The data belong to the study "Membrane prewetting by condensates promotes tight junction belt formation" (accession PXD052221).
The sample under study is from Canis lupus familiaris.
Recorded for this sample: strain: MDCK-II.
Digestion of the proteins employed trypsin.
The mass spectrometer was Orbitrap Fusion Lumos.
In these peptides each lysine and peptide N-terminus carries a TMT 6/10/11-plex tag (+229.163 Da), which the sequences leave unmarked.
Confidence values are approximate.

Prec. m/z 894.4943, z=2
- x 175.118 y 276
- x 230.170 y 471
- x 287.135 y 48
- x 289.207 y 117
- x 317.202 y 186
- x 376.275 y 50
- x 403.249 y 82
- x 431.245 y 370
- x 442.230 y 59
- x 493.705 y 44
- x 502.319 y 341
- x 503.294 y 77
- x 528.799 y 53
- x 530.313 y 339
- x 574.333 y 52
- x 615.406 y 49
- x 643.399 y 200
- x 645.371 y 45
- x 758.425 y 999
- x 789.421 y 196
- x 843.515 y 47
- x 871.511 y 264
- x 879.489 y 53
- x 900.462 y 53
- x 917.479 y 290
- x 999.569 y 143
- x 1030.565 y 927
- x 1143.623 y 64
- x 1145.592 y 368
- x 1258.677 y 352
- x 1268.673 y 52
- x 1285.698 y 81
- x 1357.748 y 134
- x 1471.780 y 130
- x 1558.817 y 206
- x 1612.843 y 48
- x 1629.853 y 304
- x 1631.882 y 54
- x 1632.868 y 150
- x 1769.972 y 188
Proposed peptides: {"SNVLDIQGSAAGSAIR": 0.99}
Formula: C72[13C]4H131N22[15N]O26; Monoisotopic mass: 1786.9740 Da; Error: +0.0 ppm; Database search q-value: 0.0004; Order taken from the database: G8-S9, G12-I15
Explained peaks: b5+ = 758.425; y11+ = 1030.565; whole tag = 230.170; b2+ = 431.245; y12+ = 1145.592; y13+ = 1258.677; a3+ = 502.319; b3+ = 530.313; y10+ = 917.479; y1+ = 175.118; b6+ = 871.511; b4+ = 643.399; y9+ = 789.421; b1+ = 317.202; b7+ = 999.569; y14+ = 1357.748; y15+ = 1471.780; a1+ = 289.207; a2+ = 403.249; b11+ = 1285.698; y5+ = 503.294; b9+ = 1143.623; NVLD internal = 442.230; y10-NH3+ = 900.462; b11-NH3+ = 1268.673; y6+ = 574.333; a4+ = 615.406; GSAA internal = 287.135; a6+ = 843.515; y7+ = 645.371